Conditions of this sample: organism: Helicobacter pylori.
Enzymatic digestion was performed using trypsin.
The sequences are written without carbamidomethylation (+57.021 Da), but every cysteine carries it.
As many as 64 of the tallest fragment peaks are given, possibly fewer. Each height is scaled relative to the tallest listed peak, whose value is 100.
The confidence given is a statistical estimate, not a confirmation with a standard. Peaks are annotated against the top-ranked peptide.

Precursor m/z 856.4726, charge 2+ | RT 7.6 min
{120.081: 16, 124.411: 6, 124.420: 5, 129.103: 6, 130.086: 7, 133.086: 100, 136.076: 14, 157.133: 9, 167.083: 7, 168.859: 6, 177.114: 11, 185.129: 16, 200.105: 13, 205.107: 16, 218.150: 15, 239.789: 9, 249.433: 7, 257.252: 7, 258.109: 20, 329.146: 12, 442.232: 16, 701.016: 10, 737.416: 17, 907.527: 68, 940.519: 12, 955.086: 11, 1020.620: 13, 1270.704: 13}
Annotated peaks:
907.53 y9
258.11 internal QE
737.42 y7
185.13 b2
442.23 b4
218.15 y2
136.08 immonium Y
200.11 internal AQ
1270.70 y12
1020.62 y10
329.15 internal AQE
157.13 a2
130.09 y1-NH3
129.10 y1-H2O
Peptide: LAQEYSIGLGSVYLAK, low, 45% / LAQEYSIGIGSVYLAK, low, 45%
Leucine and isoleucine cannot be told apart here.